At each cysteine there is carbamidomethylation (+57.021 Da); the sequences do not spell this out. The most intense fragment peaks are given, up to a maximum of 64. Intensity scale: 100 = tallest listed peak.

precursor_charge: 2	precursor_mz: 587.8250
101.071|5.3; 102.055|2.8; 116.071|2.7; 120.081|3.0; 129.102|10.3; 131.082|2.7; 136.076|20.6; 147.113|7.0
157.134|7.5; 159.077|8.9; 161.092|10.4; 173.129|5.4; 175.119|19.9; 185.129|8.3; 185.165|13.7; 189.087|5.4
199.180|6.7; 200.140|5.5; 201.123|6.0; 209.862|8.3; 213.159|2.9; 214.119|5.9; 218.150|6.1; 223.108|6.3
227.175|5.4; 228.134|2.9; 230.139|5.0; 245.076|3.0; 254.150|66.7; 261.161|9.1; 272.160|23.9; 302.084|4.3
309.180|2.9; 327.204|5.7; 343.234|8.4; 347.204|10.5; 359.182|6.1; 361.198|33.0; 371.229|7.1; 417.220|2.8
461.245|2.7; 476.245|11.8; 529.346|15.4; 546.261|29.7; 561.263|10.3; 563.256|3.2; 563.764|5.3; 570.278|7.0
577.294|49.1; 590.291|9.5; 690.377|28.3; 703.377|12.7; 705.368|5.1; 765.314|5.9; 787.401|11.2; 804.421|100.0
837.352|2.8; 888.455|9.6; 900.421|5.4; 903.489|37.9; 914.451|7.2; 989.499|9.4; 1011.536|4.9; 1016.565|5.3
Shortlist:
1) ASLVNLTEATR	very high
PTMs: none; Elemental formula: C49H87N15O18; Theoretical neutral mass: 1173.6354 Da; Bonds covered: 8 of 10; Protein: 5-methyltetrahydropteroyltriglutamate--homocysteine methyltransferase (metE, A0A3S6QP31); Residues: 733-743; Organism: Liquorilactobacillus hordei; Order not fixed by the main ion series: A1-S2, A9-T10
Peak annotations:
| m/z | ion |
|---|---|
| 102.055 | E immonium |
| 131.082 | a2 |
| 159.077 | b2 |
| 173.129 | SL-CO internal |
| 175.119 | y1 |
| 185.165 | LV-CO internal |
| 200.140 | NL-CO internal |
| 201.123 | SL internal |
| 213.159 | LV internal |
| 214.119 | VN internal |
| 228.134 | NL internal |
| 254.150 | b3-H2O |
| 272.160 | b3 |
| 327.204 | LVN internal |
| 343.234 | a4 |
| 347.204 | y3 |
| 371.229 | b4 |
| 476.245 | y4 |
| 577.294 | y5 |
| 690.377 | y6 |
| 787.401 | y7-NH3 |
| 804.421 | y7 |
| 903.489 | y8 |
| 1016.565 | y9 |

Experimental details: The sample: organism: Liquorilactobacillus hordei; strain: TMW 1.1822; material: whole culture cells; treatment: none (single culture); time: 10 hour; medium: water kefir medium. Proteins were digested with trypsin. MS/MS on Q Exactive HF, fragmentation by HCD.